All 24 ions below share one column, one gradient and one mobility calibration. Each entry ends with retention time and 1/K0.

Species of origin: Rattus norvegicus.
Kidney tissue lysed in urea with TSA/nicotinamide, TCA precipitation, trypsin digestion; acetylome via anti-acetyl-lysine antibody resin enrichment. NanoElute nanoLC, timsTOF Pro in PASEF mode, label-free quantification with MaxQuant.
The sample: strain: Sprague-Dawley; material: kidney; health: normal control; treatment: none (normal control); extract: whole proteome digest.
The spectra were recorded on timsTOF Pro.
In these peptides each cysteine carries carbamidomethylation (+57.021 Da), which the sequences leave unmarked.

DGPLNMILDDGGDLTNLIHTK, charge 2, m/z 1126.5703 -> 1/K0 1.358, RT 80.8 min
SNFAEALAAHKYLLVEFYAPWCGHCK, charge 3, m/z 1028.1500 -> 1/K0 1.254, RT 79.5 min
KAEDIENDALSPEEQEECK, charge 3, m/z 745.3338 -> 1/K0 0.911, RT 24.6 min
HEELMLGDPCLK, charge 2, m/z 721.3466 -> 1/K0 1.017, RT 42.0 min
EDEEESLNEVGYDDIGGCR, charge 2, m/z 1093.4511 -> 1/K0 1.192, RT 45.1 min
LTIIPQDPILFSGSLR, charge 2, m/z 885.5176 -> 1/K0 1.134, RT 80.2 min
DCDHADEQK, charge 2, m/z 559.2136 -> 1/K0 0.866, RT 4.4 min
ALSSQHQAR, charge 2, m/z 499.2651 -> 1/K0 0.888, RT 6.2 min
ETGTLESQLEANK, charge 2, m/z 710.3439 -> 1/K0 1.000, RT 27.8 min
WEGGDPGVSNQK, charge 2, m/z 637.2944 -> 1/K0 0.956, RT 13.8 min
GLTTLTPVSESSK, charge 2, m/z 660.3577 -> 1/K0 0.979, RT 34.4 min
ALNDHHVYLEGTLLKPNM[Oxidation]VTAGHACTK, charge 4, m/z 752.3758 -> 1/K0 1.033, RT 37.2 min
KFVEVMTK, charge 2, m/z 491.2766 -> 1/K0 0.860, RT 18.2 min
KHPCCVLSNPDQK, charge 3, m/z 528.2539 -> 1/K0 0.811, RT 8.5 min
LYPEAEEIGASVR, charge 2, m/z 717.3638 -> 1/K0 1.015, RT 43.7 min
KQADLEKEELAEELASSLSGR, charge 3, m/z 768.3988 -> 1/K0 0.956, RT 61.3 min
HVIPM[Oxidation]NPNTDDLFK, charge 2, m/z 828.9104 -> 1/K0 1.082, RT 40.6 min
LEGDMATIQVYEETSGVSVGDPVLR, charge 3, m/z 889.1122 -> 1/K0 1.134, RT 77.0 min
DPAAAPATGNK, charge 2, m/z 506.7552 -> 1/K0 0.823, RT 7.8 min
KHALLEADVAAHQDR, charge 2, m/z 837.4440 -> 1/K0 1.101, RT 13.0 min
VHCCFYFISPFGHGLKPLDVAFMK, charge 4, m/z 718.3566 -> 1/K0 0.929, RT 78.5 min
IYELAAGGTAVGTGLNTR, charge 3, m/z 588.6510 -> 1/K0 0.971, RT 49.8 min
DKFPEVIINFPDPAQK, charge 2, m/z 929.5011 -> 1/K0 1.157, RT 73.7 min
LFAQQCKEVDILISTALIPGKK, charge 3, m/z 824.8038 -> 1/K0 1.095, RT 77.9 min